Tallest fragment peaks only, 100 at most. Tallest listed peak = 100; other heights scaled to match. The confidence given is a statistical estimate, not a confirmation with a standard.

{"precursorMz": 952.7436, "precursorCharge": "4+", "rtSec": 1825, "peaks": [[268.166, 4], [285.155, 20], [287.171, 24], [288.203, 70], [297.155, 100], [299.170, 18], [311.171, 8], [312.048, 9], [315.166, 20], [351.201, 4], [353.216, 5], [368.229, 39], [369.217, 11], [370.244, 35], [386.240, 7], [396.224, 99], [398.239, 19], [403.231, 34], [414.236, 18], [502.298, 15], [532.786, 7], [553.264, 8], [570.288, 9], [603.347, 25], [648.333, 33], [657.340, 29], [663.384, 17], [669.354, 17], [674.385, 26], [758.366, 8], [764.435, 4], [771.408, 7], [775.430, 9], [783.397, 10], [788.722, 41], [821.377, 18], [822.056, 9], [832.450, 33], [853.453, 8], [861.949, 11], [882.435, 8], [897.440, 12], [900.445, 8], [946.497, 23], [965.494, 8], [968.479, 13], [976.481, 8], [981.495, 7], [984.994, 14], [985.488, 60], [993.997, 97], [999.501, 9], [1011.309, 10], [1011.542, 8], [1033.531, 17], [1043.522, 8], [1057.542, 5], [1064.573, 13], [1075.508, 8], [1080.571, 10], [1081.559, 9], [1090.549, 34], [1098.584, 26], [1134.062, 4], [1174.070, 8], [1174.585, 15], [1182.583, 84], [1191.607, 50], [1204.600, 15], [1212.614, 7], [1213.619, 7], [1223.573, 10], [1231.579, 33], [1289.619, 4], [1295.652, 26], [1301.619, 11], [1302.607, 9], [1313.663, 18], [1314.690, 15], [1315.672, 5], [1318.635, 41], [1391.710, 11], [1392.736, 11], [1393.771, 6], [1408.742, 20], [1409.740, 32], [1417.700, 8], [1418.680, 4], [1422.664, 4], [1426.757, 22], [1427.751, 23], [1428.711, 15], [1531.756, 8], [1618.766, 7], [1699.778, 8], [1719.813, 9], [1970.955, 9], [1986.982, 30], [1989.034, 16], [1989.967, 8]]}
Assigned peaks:
- 288.203: y2
- 403.231: y3
- 502.298: y4
- 603.347: y5
- 674.385: y6
- 775.430: y7
- 832.450: y8
- 946.497: y9
- 1033.531: y10
- 1090.549: y11
- 1204.600: y12
- 1318.635: y13
- 1417.700: y14
- 1531.756: y15
- 1618.766: y16
- 1719.813: y17
- 1986.982: y20
- 993.997: y20++
- 1043.522: y21++
- 1191.607: y24++
- 315.166: b4
- 414.236: b5
- 758.366: b8
- 985.488: b10
- 1098.584: b11
- 1212.614: b12
- 1313.663: b13
- 1426.757: b14
- 1301.619: y13-NH3
- 984.994: y20-H2O++
- 1134.062: y23-H2O++
- 1182.583: y24-H2O++
- 297.155: b4-H2O
- 396.224: b5-H2O
- 968.479: b10-NH3
- 1080.571: b11-H2O
- 1081.559: b11-NH3
- 1295.652: b13-H2O
- 1408.742: b14-H2O
- 1409.740: b14-NH3
- 287.171: a4
- 386.240: a5
- 268.166: int(AVP)
- 299.170: int(QAV)
- 570.288: int(PGITSN)
- 1213.619: b12 isotope
- 1427.751: b14 isotope
Peptide call: ASGVVNTENLLNTLPQAVPGITSNVNNGSNGTATVDLR (confidence 0.99)
Elemental formula: C159H267N49O59
Theoretical neutral mass: 3806.9399 Da
Mass error: +1.4 ppm
Share of listed intensity explained: 65%
Cleavages seen: 26 of 37

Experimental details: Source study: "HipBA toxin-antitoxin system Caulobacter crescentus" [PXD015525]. Sample source (organism): Caulobacter vibrioides NA1000. Conditions of this sample: strain: NA1000; material: cells; genotype: wild type; time: exponential phase; medium: PYE; extract: SCX fraction, IMAC phosphopeptide enrichment. Protein cleavage by trypsin. Instrument and fragmentation method: Q Exactive, HCD.